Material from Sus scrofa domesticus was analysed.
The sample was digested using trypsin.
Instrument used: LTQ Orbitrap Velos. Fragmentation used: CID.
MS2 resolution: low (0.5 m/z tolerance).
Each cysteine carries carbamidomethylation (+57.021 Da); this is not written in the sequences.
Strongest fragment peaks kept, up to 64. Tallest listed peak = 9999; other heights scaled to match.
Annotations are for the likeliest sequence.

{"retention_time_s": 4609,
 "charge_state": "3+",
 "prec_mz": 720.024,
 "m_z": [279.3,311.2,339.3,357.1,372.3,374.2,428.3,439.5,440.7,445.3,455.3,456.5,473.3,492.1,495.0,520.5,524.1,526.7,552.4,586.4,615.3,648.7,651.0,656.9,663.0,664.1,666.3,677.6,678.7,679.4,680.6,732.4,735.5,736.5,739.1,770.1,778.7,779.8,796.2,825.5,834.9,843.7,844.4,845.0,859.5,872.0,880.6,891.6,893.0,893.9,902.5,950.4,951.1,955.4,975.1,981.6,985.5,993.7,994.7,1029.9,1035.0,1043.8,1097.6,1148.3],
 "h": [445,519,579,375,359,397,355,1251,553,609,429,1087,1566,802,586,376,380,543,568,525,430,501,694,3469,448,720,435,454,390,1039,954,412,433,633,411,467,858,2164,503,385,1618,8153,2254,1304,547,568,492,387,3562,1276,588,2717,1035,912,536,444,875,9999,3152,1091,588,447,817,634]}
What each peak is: 439.5 is y3+, 552.4 is y4+, 880.6 is y7+, 981.6 is y8+, 778.7 is y13++, 843.7 is y14++, 893.0 is y15++, 950.4 is y16++, 993.7 is y17++, 374.2 is b4+, 473.3 is b5+, 656.9 is y17-H2O+++, 357.1 is b4-NH3+, 455.3 is b5-H2O+, 834.9 is y14-NH3++ or y14-H2O++
Sequence: TASNVEEAFIN[Deamidated]TAKEIYEK
P(correct): 75%
Could also be: -
Measured neutral mass: 2157.050 Da